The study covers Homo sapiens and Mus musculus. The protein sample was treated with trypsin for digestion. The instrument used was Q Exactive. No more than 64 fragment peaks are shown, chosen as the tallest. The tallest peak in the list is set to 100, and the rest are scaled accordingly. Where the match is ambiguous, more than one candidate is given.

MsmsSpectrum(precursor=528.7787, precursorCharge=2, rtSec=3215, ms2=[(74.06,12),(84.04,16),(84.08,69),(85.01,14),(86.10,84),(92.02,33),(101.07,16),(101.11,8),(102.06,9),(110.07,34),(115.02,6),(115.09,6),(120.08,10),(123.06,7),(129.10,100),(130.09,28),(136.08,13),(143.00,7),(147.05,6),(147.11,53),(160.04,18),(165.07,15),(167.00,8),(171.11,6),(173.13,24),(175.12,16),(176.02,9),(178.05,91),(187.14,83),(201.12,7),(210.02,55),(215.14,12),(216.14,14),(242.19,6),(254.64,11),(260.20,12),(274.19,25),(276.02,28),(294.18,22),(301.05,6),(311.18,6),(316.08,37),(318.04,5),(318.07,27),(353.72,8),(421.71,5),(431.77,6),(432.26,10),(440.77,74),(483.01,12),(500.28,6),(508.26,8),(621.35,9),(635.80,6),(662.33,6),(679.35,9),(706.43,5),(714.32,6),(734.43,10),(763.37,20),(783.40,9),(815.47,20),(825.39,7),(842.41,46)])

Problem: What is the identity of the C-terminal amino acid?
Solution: K, that is, lysine.

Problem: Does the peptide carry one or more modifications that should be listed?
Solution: No, none to report.

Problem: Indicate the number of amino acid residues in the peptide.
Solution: A total of 8 residues.

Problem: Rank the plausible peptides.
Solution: TIYNRDFK 98%

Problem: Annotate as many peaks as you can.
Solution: 129.10 y1-H2O | 86.10 Imm-L/I | 187.14 a2 | 84.08 Imm-K-NH3 | 147.11 y1 | 842.41 y6 | 130.09 y1-NH3 | 294.18 y2 | 763.37 b6 | 136.08 Imm-Y | 215.14 b2 | 74.06 a1 | 120.08 Imm-F | 679.35 y5 | 101.11 Imm-K | 825.39 y6-NH3 | 662.33 y5-NH3 | 421.71 y6(2+)

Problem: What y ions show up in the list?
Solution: y1, y2, y5 and y6.

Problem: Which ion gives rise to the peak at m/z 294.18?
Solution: The peak at m/z 294.18 belongs to y2, i.e. the last 2 residues (FK), charge 1+.

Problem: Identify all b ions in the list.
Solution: b2 and b6.